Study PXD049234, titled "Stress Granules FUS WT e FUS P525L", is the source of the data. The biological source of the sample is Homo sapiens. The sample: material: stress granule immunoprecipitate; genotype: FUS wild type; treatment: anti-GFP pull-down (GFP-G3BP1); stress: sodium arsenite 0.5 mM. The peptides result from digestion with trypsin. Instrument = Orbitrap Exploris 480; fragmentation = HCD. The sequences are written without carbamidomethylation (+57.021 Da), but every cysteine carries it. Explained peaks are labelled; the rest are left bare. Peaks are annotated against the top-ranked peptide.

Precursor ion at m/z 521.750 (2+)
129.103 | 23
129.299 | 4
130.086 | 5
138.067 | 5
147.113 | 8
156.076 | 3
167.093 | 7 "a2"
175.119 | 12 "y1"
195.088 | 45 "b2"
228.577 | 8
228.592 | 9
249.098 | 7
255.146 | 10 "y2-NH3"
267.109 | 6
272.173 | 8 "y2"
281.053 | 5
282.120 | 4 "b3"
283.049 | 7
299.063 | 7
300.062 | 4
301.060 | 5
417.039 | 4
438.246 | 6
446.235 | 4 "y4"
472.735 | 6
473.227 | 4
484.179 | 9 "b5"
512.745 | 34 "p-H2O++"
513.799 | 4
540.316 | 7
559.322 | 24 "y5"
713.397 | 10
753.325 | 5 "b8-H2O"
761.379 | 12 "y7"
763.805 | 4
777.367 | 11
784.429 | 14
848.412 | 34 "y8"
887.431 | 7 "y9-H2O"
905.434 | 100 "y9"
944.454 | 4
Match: HGSSDISSPR
Probability: 0.99
Elemental formula: C41H67N15O17
Matched intensity: 63%
Bonds covered: 7 of 9
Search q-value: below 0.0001
Source protein: BUD13 homolog (BUD13, Q9BRD0)
Observed mass: 1041.485 Da